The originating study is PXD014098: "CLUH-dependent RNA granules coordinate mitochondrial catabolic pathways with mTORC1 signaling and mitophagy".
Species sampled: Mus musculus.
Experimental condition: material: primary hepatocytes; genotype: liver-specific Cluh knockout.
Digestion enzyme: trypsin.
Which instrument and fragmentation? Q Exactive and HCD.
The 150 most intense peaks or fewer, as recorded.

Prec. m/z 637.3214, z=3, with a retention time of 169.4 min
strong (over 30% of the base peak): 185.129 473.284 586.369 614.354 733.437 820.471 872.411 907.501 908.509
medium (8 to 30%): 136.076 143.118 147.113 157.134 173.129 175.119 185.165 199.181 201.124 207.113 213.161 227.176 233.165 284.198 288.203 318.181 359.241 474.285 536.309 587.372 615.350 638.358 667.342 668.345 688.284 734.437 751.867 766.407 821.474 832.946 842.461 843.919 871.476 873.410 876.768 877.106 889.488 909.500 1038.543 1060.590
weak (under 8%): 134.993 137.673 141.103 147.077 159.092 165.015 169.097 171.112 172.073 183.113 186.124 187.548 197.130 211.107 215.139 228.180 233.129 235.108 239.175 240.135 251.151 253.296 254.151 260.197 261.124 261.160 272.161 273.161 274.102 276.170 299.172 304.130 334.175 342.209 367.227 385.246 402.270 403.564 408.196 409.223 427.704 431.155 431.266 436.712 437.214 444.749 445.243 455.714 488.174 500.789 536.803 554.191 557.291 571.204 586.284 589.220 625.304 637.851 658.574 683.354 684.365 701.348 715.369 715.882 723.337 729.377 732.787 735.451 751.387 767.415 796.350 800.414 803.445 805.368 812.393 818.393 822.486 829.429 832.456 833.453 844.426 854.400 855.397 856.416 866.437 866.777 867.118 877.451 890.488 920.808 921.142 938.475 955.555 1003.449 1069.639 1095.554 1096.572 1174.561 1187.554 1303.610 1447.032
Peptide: IAVTGDSGNGMSSFINALR (confidence 0.99)
Modifications: none | Precursor error: +3.1 ppm | Matched intensity: 56% | Bonds covered: 15 of 18 | Measured neutral mass: 1908.942 Da | Residues the ladder does not order: I1-A2, G5-D6, S7-G8
What each peak is: 143.118: int(AV-CO), 157.134: a2+, 171.112: int(AV), 172.073: int(GN), 173.129: int(VT-CO), 175.119: y1+, 183.113: int(VT-H2O), 185.129: b2+, 201.124: int(VT), 207.113: int(SF-CO), 233.165: int(FI-CO), 235.108: int(SF), 254.151: int(AVT-H2O), 261.160: int(FI), 272.161: int(AVT), 274.102: int(TGD), 284.198: b3+, 288.203: y2+, 299.172: int(INA), 359.241: y3+, 385.246: b4+, 473.284: y4+, 474.285: y4+ 13C, 557.291: b6+, 586.369: y5+, 587.372: y5+ 13C, 625.304: y12-NH3++, 701.348: b8+, 733.437: y6+, 734.437: y6+ 13C, 803.445: y7-NH3+, 805.368: y16-NH3++, 820.471: y7+, 821.474: y7+ 13C, 854.400: b10-H2O+, 855.397: b10-H2O+ 13C, 872.411: b10+, 873.410: b10+ 13C, 889.488: y8-H2O+, 890.488: y8-H2O+ 13C, 907.501: y8+, 908.509: y8+ 13C, 1003.449: b11+, 1038.543: y9+, 1095.554: y10+